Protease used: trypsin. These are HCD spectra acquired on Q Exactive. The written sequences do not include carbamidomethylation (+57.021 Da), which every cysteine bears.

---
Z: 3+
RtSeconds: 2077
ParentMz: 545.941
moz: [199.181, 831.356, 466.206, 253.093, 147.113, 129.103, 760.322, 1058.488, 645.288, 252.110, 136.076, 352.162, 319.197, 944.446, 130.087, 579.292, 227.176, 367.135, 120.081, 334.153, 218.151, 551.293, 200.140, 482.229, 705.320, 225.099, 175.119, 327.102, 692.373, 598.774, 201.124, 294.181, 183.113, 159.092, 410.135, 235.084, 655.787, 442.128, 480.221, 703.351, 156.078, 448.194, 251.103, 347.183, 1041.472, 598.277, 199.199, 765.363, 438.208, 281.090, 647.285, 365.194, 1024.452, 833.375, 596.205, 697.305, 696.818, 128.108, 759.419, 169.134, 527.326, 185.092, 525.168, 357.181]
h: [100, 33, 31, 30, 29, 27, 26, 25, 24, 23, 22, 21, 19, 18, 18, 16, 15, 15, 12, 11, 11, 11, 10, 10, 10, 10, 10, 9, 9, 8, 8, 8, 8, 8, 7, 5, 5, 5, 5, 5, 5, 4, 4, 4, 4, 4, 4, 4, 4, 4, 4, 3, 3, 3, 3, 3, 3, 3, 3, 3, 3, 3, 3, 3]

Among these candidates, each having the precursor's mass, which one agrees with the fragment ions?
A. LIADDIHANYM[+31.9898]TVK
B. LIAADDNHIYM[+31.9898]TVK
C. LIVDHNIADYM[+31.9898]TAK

(C)
Number of matched b and y ions: 4 for A, 4 for B and 14 for C.

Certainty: 0.90
Ion assignments:
147.113 → y1 +K
218.151 → y2 +A
319.197 → y3 +T
482.229 → y4 +M[+31.9898]
645.288 → y5 +Y
760.322 → y6 +D
831.356 → y7 +A
944.446 → y8 +I
1058.488 → y9 +N
598.277 → y10²⁺ +H
655.787 → y11²⁺ +D
705.320 → y12²⁺ +V
227.176 → b2 +LI
692.373 → b6
129.103 → y1-H2O
130.087 → y1-NH3
200.140 → y2-H2O
201.124 → y2-NH3
1041.472 → y9-NH3
647.285 → y11-NH3²⁺
696.818 → y12-NH3²⁺
199.181 → a2
225.099 → internal-DH-CO
252.110 → internal-HN
253.093 → internal-DH
327.102 → internal-YM[+31.9898]
352.162 → internal-VDH
365.194 → internal-HNI
367.135 → internal-DHN
442.128 → internal-DYM[+31.9898]
466.206 → internal-VDHN
480.221 → internal-DHNI
136.076 → imm(Y)